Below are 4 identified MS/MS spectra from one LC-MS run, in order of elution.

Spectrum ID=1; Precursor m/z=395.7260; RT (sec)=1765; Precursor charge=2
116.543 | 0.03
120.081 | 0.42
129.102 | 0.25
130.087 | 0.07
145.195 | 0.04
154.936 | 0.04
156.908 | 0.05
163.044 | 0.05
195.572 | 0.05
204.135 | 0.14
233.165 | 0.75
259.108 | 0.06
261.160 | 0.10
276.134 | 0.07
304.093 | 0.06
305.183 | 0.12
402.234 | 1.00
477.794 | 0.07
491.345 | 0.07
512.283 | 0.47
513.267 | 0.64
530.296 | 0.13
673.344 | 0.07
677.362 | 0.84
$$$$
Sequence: IFQPTGK, probability 99%
Backbone bonds with an ion: 5 of 6
Order not shown by the fragments: G6-K7
Matched peaks:
m/z 120.081: Imm-F
m/z 129.102: y1-H2O
m/z 130.087: y1-NH3
m/z 204.135: y2
m/z 233.165: a2
m/z 261.160: b2
m/z 276.134: internal FQ
m/z 305.183: y3
m/z 402.234: y4
m/z 512.283: y5-H2O
m/z 513.267: y5-NH3
m/z 530.296: y5
m/z 677.362: y6

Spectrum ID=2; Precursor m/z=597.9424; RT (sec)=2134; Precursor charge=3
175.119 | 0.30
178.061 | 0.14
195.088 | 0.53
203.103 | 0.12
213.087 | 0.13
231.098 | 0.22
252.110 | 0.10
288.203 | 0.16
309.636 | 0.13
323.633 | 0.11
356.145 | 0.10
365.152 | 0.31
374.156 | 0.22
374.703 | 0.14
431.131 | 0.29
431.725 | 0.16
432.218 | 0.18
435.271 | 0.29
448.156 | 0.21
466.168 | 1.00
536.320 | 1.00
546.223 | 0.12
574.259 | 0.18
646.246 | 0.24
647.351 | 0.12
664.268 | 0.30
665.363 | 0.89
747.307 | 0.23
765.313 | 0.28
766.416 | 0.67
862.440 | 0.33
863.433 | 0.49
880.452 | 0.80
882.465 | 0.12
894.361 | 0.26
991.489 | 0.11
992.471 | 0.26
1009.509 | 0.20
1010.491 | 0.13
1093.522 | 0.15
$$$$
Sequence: HGEC(cam)PTTENTETFIR, probability 90%
Backbone bonds with an ion: 8 of 14
Order not shown by the fragments: H1-G2, E3-E8
Matched peaks:
m/z 175.119: y1
m/z 195.088: b2
m/z 203.103: internal TT
m/z 213.087: internal TE-H2O
m/z 231.098: internal TE
m/z 288.203: y2
m/z 374.703: y6-H2O^2
m/z 431.725: y7-H2O^2
m/z 432.218: y7-NH3^2
m/z 435.271: y3
m/z 536.320: y4
m/z 647.351: y5-H2O
m/z 665.363: y5
m/z 766.416: y6
m/z 862.440: y7-H2O
m/z 863.433: y7-NH3
m/z 880.452: y7
m/z 991.489: y8-H2O
m/z 992.471: y8-NH3
m/z 1093.522: y9-NH3

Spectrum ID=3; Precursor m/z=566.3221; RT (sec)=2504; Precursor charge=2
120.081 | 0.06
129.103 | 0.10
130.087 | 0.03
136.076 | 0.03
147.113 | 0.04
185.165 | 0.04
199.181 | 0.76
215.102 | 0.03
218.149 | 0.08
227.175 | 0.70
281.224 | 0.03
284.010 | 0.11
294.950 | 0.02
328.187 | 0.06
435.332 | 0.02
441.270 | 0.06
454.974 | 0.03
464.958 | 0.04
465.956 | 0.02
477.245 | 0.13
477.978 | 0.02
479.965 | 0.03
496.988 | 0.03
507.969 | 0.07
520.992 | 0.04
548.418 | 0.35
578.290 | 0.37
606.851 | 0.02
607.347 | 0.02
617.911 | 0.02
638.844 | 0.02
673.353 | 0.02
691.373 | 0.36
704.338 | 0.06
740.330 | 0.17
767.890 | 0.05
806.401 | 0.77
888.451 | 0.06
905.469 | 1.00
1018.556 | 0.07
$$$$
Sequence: LLVDLTNTSR, probability 99%
Backbone bonds with an ion: 6 of 9
Order not shown by the fragments: N7-R10
Matched peaks:
m/z 199.181: a2
m/z 215.102: internal VD
m/z 227.175: b2
m/z 328.187: internal LVD
m/z 441.270: b4
m/z 477.245: y4
m/z 578.290: y5
m/z 691.373: y6
m/z 806.401: y7
m/z 888.451: y8-NH3
m/z 905.469: y8
m/z 1018.556: y9

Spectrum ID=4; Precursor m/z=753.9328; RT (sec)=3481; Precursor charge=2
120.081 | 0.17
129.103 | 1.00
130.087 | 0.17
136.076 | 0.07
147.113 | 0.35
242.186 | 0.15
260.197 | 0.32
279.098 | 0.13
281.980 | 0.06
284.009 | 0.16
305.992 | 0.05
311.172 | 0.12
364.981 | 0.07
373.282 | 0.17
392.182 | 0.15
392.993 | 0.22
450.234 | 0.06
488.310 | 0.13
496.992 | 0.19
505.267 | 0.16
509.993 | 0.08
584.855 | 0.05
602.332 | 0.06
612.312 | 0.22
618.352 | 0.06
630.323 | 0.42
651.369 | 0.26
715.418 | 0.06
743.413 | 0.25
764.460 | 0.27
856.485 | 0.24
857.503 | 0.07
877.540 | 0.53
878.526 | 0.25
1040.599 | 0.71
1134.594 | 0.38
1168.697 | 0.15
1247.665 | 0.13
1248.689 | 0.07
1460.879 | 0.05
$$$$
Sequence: (carb)-AVPRYLIYDIIK, probability 90%
Backbone bonds with an ion: 9 of 11
Order not shown by the fragments: A1-P3
Matched peaks:
m/z 129.103: y1-H2O
m/z 130.087: y1-NH3
m/z 136.076: Imm-Y
m/z 147.113: y1
m/z 242.186: y2-H2O
m/z 260.197: y2
m/z 279.098: internal YD
m/z 311.172: b3
m/z 373.282: y3
m/z 392.182: internal IYD
m/z 488.310: y4
m/z 505.267: internal LIYD
m/z 630.323: b5
m/z 651.369: y5
m/z 743.413: b6
m/z 764.460: y6
m/z 877.540: y7
m/z 1040.599: y8
m/z 1134.594: b9
m/z 1247.665: b10

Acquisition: organism=Homo sapiens. Fragmentation type: HCD.